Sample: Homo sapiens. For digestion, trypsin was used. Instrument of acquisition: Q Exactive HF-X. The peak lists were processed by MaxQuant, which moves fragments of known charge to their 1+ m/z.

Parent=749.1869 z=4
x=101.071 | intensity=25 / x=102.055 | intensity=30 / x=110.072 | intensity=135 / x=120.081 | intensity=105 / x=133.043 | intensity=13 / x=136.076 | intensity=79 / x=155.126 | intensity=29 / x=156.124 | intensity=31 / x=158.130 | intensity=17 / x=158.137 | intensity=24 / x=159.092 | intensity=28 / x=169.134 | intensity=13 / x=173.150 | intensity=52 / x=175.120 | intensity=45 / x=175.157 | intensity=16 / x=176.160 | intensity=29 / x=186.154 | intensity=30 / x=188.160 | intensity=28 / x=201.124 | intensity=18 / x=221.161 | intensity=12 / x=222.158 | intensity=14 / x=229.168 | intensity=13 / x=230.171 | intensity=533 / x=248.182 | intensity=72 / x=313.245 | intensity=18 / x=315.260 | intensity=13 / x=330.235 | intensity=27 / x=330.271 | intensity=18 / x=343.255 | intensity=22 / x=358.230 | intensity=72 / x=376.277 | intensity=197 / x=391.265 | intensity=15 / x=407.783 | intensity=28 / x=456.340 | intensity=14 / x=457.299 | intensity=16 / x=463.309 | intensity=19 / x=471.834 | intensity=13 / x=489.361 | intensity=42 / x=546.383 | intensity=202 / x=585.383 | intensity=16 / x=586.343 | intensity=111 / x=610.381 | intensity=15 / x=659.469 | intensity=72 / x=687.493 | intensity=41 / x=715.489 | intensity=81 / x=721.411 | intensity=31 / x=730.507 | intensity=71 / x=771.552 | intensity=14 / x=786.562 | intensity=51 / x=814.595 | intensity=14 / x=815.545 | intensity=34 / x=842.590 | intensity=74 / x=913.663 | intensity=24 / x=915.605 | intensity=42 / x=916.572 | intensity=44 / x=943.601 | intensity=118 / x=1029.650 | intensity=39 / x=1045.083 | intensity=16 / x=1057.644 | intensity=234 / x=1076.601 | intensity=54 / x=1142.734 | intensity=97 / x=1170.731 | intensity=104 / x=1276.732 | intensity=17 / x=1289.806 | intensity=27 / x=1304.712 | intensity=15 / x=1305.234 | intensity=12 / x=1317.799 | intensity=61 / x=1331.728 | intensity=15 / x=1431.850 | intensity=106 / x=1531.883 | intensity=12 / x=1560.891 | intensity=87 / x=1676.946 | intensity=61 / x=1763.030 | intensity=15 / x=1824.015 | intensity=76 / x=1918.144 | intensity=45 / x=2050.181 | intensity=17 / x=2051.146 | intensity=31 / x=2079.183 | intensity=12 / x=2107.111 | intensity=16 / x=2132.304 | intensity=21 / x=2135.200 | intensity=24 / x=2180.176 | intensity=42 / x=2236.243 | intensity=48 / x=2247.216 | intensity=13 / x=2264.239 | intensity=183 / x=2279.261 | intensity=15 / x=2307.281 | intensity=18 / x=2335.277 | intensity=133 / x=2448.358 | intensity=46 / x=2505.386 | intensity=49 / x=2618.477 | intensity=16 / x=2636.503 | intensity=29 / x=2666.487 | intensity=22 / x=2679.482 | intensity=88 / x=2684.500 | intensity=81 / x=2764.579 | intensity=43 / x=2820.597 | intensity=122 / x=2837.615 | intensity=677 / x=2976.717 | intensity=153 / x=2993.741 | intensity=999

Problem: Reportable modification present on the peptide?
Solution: Yes - a TMT 6/10/11-plex tag on the N-terminus, a TMT 6/10/11-plex tag on K2, a TMT 6/10/11-plex tag on K10, carbamidomethylation on C11 and a TMT 6/10/11-plex tag on K18.

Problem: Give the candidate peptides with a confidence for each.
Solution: (+229.16)-QK(+229.16)VENLFNEK(+229.16)C(+57.02)GEALGLK(+229.16)
P(correct): 99%

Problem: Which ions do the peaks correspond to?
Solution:
immonium Q	101.07
immonium E	102.06
immonium F	120.08
immonium C(cam)	133.04
tag ion	230.17
y4++	330.24
b1	358.23
y1	376.28
b3++	407.78
y2	489.36
y3	546.38
y4	659.47
a2	687.49
b2	715.49
y5	730.51
a3	786.56
a4	915.61
y7	916.57
b4	943.60
a5	1029.65
b5	1057.64
y8	1076.60
a6	1142.73
b6	1170.73
a7	1289.81
b7	1317.80
b8	1431.85
b9	1560.89
y11	1676.95
y12	1824.02
b10	1918.14
y14	2051.15
b12	2135.20
y15	2180.18
a13	2236.24
b13-NH3	2247.22
b13	2264.24
y16	2279.26
a14	2307.28
b14	2335.28
b15	2448.36
b16	2505.39
b17	2618.48
y17	2636.50
prec	2993.74

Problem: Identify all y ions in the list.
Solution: y1, y2, y3, y4, y5, y7, y8, y11, y12, y14, y15, y16 and y17.

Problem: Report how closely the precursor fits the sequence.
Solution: The error is -0.2 ppm, given a calculated m/z of 749.1871.